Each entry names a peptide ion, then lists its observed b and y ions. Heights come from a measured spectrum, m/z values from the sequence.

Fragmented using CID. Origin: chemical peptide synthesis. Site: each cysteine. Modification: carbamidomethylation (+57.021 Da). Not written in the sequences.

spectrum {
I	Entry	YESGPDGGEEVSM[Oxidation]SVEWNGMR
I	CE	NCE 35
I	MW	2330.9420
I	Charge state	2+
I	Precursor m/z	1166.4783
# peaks
363.181 : 5.0 y3 | 477.224 : 12.0 y4 | 649.246 : 13.0 b6 | 663.303 : 34.0 y5 | 706.268 : 1.0 b7 |
792.346 : 52.0 y6 | 842.359 : 1.0 y15++ | 891.414 : 12.0 y7 | 892.332 : 11.0 b9 | 948.399 : 27.0 y17++ |
976.909 : 41.0 y18++ | 978.446 : 39.0 y8 | 1020.425 : 80.0 y19++ | 1021.375 : 19.0 b10 | 1084.947 : 10.0 y20++ |
1120.443 : 41.0 b11 | 1125.482 : 34.0 y9 | 1207.475 : 5.0 b12 | 1212.514 : 100.0 y10 | 1311.582 : 26.0 y11 |
1354.510 : 9.0 b13 | 1440.625 : 20.0 y12 | 1441.542 : 17.0 b14 | 1540.611 : 14.0 b15 | 1569.667 : 7.0 y13 |
1626.689 : 8.0 y14 | 1669.653 : 14.0 b16 | 1683.710 : 37.0 y15 | 1798.737 : 3.0 y16 | 1855.733 : 4.0 b17 |
1895.790 : 2.0 y17 | 1952.811 : 3.0 y18 | 1969.776 : 4.0 b18
}

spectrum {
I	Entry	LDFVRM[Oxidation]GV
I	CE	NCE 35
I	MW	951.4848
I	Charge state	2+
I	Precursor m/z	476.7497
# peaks
175.108 : 5.0 y2 | 229.118 : 41.0 b2 | 239.626 : 2.0 y4++ | 322.143 : 7.0 y3 | 362.694 : 74.0 y6++ |
376.187 : 41.0 b3 | 389.699 : 4.0 b6++ | 418.210 : 20.0 b7++ | 420.208 : 7.0 y7++ | 577.313 : 40.0 y5 |
631.356 : 9.0 b5 | 724.381 : 100.0 y6 | 778.392 : 6.0 b6 | 835.413 : 6.0 b7 | 839.408 : 15.0 y7
}

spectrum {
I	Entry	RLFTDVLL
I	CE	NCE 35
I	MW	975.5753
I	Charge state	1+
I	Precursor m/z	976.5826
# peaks
518.309 : 4.0 b4 | 633.336 : 100.0 b5 | 732.404 : 8.0 b6 | 845.488 : 14.0 b7
}

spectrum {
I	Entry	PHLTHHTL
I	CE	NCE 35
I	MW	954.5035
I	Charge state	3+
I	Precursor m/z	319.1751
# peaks
132.102 : 10.0 y1 | 225.129 : 12.0 b4++ | 233.150 : 22.0 y2 | 235.119 : 26.0 b2 | 254.137 : 5.0 y4++ |
293.658 : 5.0 b5++ | 348.203 : 15.0 b3 | 361.203 : 23.0 y6++ | 362.188 : 30.0 b6++ | 370.208 : 5.0 y3 |
412.712 : 100.0 b7++ | 429.733 : 56.0 y7++ | 449.251 : 2.0 b4 | 507.267 : 8.0 y4 | 586.310 : 5.0 b5 |
608.315 : 4.0 y5
}

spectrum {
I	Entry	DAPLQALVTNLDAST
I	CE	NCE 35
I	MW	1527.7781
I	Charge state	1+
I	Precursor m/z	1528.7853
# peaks
525.267 : 2.0 b5 | 596.304 : 3.0 b6 | 620.289 : 3.0 y6 | 709.388 : 11.0 b7 | 721.336 : 2.0 y7 |
808.456 : 38.0 b8 | 820.405 : 5.0 y8 | 909.504 : 21.0 b9 | 933.489 : 6.0 y9 | 1004.526 : 4.0 y10 |
1023.547 : 9.0 b10 | 1132.584 : 4.0 y11 | 1136.631 : 89.0 b11 | 1251.658 : 25.0 b12 | 1322.695 : 87.0 b13 |
1342.721 : 29.0 y13 | 1409.727 : 100.0 b14 | 1413.758 : 3.0 y14
}

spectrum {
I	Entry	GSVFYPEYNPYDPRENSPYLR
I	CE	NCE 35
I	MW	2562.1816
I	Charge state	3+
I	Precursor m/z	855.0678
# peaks
391.198 : 1.0 b4 | 554.261 : 6.0 b5 | 566.299 : 10.0 y9++ | 623.812 : 2.0 y10++ | 753.870 : 5.0 y12++ |
810.892 : 3.0 y13++ | 843.383 : 2.0 b14++ | 892.424 : 2.0 y14++ | 956.945 : 2.0 y15++ | 1005.471 : 100.0 y16++ |
1008.442 : 1.0 b17++ | 1057.463 : 1.0 b9 | 1087.003 : 21.0 y17++ | 1131.591 : 4.0 y9 | 1160.537 : 9.0 y18++ |
1432.606 : 3.0 b12
}

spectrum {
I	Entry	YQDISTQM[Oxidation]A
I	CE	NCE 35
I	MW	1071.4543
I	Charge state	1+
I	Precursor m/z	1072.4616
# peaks
365.149 : 20.0 y3 | 407.156 : 15.0 b3 | 466.197 : 23.0 y4 | 520.240 : 15.0 b4 | 553.229 : 68.0 y5 |
607.272 : 7.0 b5 | 666.313 : 23.0 y6 | 708.320 : 14.0 b6 | 781.340 : 43.0 y7 | 836.378 : 98.0 b7 |
983.414 : 100.0 b8
}

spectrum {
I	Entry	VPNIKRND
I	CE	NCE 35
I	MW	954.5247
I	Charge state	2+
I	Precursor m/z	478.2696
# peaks
197.128 : 2.0 b2 | 311.171 : 2.0 b3 | 380.209 : 19.0 y6++ | 404.189 : 9.0 y3 | 411.751 : 9.0 b7++ |
424.255 : 3.0 b4 | 428.735 : 100.0 y7++ | 532.284 : 12.0 y4 | 645.368 : 5.0 y5 | 708.452 : 1.0 b6 |
759.411 : 13.0 y6 | 856.464 : 2.0 y7
}

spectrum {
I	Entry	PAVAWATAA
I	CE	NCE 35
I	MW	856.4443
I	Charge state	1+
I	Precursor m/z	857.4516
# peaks
268.166 : 3.0 b3 | 339.203 : 7.6 b4 | 519.256 : 9.1 y5 | 525.282 : 28.8 b5 | 590.293 : 6.1 y6 |
596.319 : 66.7 b6 | 689.362 : 3.0 y7 | 697.367 : 53.0 b7 | 760.399 : 1.5 y8 | 768.404 : 100.0 b8
}

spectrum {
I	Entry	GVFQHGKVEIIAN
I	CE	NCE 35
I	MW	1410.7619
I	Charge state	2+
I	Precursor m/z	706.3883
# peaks
317.182 : 3.0 y3 | 427.238 : 3.0 b8++ | 430.266 : 2.0 y4 | 490.780 : 2.0 y9++ | 491.759 : 5.0 b9++ |
548.301 : 34.0 b10++ | 554.809 : 2.0 y10++ | 559.309 : 1.0 y5 | 569.283 : 14.0 b5 | 604.843 : 45.0 b11++ |
626.305 : 31.0 b6 | 628.343 : 7.0 y11++ | 640.362 : 100.0 b12++ | 658.377 : 1.0 y6 | 677.878 : 5.0 y12++ |
754.399 : 7.0 b7 | 786.472 : 1.0 y7 | 843.493 : 11.0 y8 | 853.468 : 6.0 b8 | 980.552 : 9.0 y9 |
982.510 : 10.0 b9 | 1095.595 : 24.0 b10 | 1208.679 : 12.0 b11 | 1279.716 : 2.0 b12
}

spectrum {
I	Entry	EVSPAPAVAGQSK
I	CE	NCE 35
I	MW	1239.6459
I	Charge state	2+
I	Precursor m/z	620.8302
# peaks
229.118 : 5.0 b2 | 234.145 : 2.0 y2 | 316.150 : 8.0 b3 | 379.214 : 7.0 y8++ | 413.203 : 2.0 b4 |
414.732 : 3.0 y9++ | 419.225 : 13.0 y4 | 463.259 : 57.0 y10++ | 484.240 : 9.0 b5 | 490.262 : 55.0 y5 |
506.775 : 100.0 y11++ | 556.309 : 2.0 y12++ | 589.330 : 9.0 y6 | 660.367 : 3.0 y7 | 751.398 : 5.0 b8 |
757.420 : 90.0 y8 | 822.436 : 3.0 b9 | 828.457 : 4.0 y9 | 925.510 : 49.0 y10 | 1007.516 : 1.0 b11 |
1012.542 : 27.0 y11
}

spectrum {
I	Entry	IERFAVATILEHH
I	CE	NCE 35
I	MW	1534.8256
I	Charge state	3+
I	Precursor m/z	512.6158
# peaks
156.077 : 12.0 y1 | 200.121 : 3.0 b3++ | 243.134 : 5.0 b2 | 268.135 : 13.0 y4++ | 273.655 : 1.0 b4++ |
293.136 : 8.0 y2 | 309.174 : 2.0 b5++ | 324.677 : 14.0 y5++ | 358.708 : 2.0 b6++ | 375.201 : 14.0 y6++ |
394.227 : 6.0 b7++ | 399.235 : 23.0 b3 | 410.719 : 14.0 y7++ | 422.178 : 33.0 y3 | 444.751 : 18.0 b8++ |
460.253 : 4.0 y8++ | 495.772 : 28.0 y9++ | 501.293 : 40.0 b9++ | 535.262 : 100.0 y4 | 546.303 : 5.0 b4 |
557.835 : 5.0 b10++ | 569.306 : 21.0 y10++ | 617.341 : 9.0 b5 | 622.356 : 2.0 b11++ | 647.357 : 30.0 y11++ |
648.346 : 37.0 y5 | 690.885 : 28.0 b12++ | 711.878 : 9.0 y12++ | 716.409 : 19.0 b6 | 749.394 : 20.0 y6 |
787.446 : 23.0 b7 | 820.431 : 10.0 y7 | 888.494 : 28.0 b8 | 1001.578 : 12.0 b9 | 1243.704 : 2.0 b11
}